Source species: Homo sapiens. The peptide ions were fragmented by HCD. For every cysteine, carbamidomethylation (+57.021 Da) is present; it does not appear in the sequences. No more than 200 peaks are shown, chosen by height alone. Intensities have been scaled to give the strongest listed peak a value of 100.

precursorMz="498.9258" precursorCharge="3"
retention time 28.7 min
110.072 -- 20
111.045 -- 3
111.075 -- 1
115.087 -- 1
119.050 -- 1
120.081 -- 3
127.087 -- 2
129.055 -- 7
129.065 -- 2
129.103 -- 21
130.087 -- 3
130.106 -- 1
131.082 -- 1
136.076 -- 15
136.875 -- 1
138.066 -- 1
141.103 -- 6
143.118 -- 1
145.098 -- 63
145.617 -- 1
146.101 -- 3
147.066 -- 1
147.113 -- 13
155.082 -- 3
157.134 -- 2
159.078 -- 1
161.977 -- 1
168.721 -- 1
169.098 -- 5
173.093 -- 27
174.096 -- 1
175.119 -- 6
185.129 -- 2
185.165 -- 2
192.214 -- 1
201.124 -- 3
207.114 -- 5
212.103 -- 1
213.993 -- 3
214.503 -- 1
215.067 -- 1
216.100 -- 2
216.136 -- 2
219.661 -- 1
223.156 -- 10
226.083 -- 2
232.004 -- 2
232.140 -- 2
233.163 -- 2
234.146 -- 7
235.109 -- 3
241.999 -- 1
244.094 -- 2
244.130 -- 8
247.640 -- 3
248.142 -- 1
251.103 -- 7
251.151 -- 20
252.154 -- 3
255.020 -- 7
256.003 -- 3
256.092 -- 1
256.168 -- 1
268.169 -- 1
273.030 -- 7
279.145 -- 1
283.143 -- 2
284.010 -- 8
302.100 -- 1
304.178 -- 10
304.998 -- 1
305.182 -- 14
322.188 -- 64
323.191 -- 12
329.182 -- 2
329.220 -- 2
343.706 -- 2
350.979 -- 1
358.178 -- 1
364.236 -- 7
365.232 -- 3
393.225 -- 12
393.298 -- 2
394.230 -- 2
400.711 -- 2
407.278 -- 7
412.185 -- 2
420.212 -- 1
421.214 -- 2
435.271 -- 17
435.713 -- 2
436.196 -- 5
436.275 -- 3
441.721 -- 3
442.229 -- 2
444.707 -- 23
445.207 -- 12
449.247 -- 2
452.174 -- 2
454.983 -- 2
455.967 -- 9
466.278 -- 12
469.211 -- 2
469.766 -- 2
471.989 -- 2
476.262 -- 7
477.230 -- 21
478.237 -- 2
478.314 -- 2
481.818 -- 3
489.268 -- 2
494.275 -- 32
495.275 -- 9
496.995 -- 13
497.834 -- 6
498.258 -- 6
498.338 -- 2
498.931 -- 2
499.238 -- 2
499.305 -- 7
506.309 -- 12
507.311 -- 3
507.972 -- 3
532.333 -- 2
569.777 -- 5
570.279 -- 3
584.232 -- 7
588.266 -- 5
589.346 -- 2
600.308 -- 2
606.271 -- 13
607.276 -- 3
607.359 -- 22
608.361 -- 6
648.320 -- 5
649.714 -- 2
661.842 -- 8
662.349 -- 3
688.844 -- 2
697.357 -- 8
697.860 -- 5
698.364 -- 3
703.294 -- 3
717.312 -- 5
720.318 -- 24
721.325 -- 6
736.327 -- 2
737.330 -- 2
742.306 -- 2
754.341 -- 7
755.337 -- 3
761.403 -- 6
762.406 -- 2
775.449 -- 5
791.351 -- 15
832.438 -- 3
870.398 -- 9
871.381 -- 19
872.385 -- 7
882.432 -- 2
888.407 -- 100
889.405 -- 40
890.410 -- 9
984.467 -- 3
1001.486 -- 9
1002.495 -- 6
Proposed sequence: TAALHIPANEGDASK 99%
Mods: none | Calculated mass: 1493.7474 Da | Precursor error: +5.4 ppm | Source protein: Protein AKNAD1 (AKNAD1, Q5T1N1) | Protein positions: 92-106
Fragment matches:
- 888.407: y9
- 322.188: ALH internal
- 145.098: a2
- 889.405: y9+i
- 494.275: b5
- 173.093: b2
- 720.318: y7
- 444.707: y9^2
- 607.359: b6
- 477.230: y5
- 129.103: y1-H2O
- 110.072: H immonium
- 251.151: LH internal
- 871.381: y9-NH3
- 435.271: ALHI internal
- 791.351: y8
- 305.182: y3
- 147.113: y1
- 606.271: y6
- 466.278: a5
- 323.191: ALH internal+i
- 393.225: AALH internal
- 445.207: y9^2+i
- 304.178: b6^2
- 223.156: LH-CO internal
- 1001.486: y10
- 495.275: b5+i
- 870.398: y9-H2O
- 890.410: y9+2i
- 244.130: b3
- 697.357: y14^2
- 661.842: y13^2
- 872.385: y9-NH3+i
- 584.232: PANEGD internal
- 476.262: b5-H2O
- 364.236: LHI internal
- 234.146: y2
- 608.361: b6+i
- 141.103: PA-CO internal
- 1002.495: y10+i
- 721.325: y7+i
- 169.098: PA internal
- 436.196: y9-NH3^2
- 588.266: y6-H2O
- 775.449: b8
- 697.860: y14^2+i
- 569.777: y11^2
- 607.276: y6+i
- 662.349: y13^2+i
- 130.087: y1-NH3
- 146.101: a2+i
- 570.279: y11^2+i
- 436.275: ALHI internal+i
- 247.640: b5^2
- 155.082: b2-H2O
- 984.467: y10-NH3
- 698.364: y14^2+2i
- 703.294: y7-NH3
- 252.154: LH internal+i
- 216.100: NE-CO internal
- 226.083: NE-H2O internal
- 157.134: AL-CO internal
- 688.844: y14-NH3^2
- 589.346: b6-H2O
- 412.185: PANE internal
- 394.230: AALH internal+i
- 478.237: y5+i
- 185.129: AL internal
- 216.136: a3
- 244.094: NE internal
- 343.706: b7-H2O^2
- 420.212: y4
- 174.096: b2+i
- 302.100: EGD internal
- 256.168: AAL internal
- 111.075: H immonium+i
- 248.142: b5^2+i
- 159.078: AS internal
- 130.106: y1-H2O+i
- 131.082: AS-CO internal